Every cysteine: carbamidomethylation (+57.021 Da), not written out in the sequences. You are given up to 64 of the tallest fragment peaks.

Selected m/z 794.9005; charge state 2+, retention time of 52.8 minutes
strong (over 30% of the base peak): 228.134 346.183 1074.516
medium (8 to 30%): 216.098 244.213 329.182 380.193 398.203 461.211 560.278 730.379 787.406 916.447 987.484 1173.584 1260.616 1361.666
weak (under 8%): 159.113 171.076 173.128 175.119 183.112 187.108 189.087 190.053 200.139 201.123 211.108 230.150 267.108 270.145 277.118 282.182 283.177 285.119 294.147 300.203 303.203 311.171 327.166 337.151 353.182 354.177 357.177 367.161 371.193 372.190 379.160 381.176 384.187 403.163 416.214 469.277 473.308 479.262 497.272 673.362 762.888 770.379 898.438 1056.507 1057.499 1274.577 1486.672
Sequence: LNTSVSAENIVDGNR (prob. 99%)
Modifications: none
Calculated monoisotopic mass: 1587.7853 Da
Error: +0.7 ppm
Backbone bonds with an ion: 10 of 14
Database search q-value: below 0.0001
Precursor neutral mass: 1587.786 Da
Residues the ladder does not order: L1-N2, A7-E8, N9-I10, G13-N14
Labelled peaks:
y10 1074.516
y3 346.183
b2 228.134
y11 1173.584
y9 987.484
y12 1260.616
y5 560.278
y7 787.406
y13 1361.666
y4 461.211
b4-H2O 398.203
b3 329.182
internal-NT 216.098
y1 175.119
b2-NH3 211.108
y10-NH3 1057.499
b3-H2O 311.171
b5-H2O 497.272
internal-TS-H2O 171.076
a2 200.139
internal-SV 187.108
internal-ENI 357.177
y10-H2O 1056.507
internal-TS 189.087
y7-NH3 770.379
internal-SV-CO 159.113
b4 416.214

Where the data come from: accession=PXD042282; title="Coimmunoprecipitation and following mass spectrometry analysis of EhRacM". This one is from Entamoeba histolytica HM-1:IMSS. Conditions of this sample: strain: HM-1:IMSS; material: trophozoites; genotype: empty vector (pEhEx-HA mock); treatment: DSP crosslinking; medium: BIS medium; extract: anti-HA co-immunoprecipitation eluate. Digestion protease: trypsin. The mass spectrometer used for acquisition was Orbitrap Fusion Lumos.